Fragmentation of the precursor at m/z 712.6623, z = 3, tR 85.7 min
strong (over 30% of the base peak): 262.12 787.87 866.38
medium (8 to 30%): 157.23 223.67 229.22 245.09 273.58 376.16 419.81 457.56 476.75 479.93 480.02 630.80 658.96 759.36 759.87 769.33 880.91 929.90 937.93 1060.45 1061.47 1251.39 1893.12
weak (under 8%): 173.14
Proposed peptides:
#1 FNNWGGSLSLGHPFGATGC[Carboxymethyl]R [90%]
Mods: carboxymethylation on C19 | Formula: C94H134N28O28S | Theoretical neutral mass: 2134.9643 Da | Precursor mass error: +0.4 ppm | Intensity explained: 66% | Backbone bonds with an ion: 7 of 19 | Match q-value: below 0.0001 | Measured neutral mass: 2134.965 Da | Order taken from the database: F1-N2, G6-L10, G11-H12, F14-R20
Interpreted peaks:
866.38  y8
787.87  y16 2+
262.12  b2
759.36  y15 2+
1060.45  y10
880.91  y17 2+
937.93  y18 2+
769.33  y7
376.16  b3
245.09  b2-NH3

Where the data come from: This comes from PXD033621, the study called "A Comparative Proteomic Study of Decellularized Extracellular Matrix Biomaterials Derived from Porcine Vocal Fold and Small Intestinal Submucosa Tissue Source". Derived from Sus scrofa. Experimental condition: material: vocal fold; treatment: native (not decellularized). Proteins were proteolysed with trypsin. Acquisition instrument: Orbitrap Fusion.